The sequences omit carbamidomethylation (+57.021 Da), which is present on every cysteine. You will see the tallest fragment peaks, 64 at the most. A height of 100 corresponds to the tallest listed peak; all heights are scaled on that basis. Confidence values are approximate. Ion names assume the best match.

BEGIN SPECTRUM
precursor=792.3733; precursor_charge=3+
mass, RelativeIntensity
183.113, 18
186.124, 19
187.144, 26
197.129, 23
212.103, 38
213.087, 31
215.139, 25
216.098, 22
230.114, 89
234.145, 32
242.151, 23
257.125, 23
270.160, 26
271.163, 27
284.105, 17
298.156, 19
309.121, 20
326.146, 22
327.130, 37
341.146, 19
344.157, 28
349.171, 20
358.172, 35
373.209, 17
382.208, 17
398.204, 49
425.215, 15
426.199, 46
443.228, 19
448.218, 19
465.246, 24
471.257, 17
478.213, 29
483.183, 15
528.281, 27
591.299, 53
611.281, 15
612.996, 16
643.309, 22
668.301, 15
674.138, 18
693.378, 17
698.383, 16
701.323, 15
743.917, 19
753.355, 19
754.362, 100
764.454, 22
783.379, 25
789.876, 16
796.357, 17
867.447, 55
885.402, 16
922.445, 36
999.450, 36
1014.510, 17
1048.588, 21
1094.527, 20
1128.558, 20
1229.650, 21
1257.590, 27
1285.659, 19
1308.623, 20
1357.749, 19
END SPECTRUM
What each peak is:
mz,ion
234.145,y2
349.171,y3
478.213,y4
591.299,y5
754.362,y6
867.447,y7
1014.510,y8
1128.558,y9
1257.590,y10
Sequence: ATSSGVDTVWNENFLYLEDSK - 90%
Molecular formula: C105H155N25O38
Theoretical neutral mass: 2374.0965 Da
Precursor error: +0.7 ppm
Share of listed intensity explained: 21%
Backbone bonds with an ion: 9 of 20
Protein match: U3 small nucleolar RNA-associated protein 5 (UTP5, Q04177)
Neutral mass: 2374.098 Da

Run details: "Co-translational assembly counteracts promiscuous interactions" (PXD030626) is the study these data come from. Organism(s): Saccharomyces cerevisiae. Conditions of this sample: material: affinity pull-down eluate. Protease for the digest: trypsin. Instrument | Orbitrap Fusion Lumos. The software merged each recognised isotope cluster into one peak at charge 1.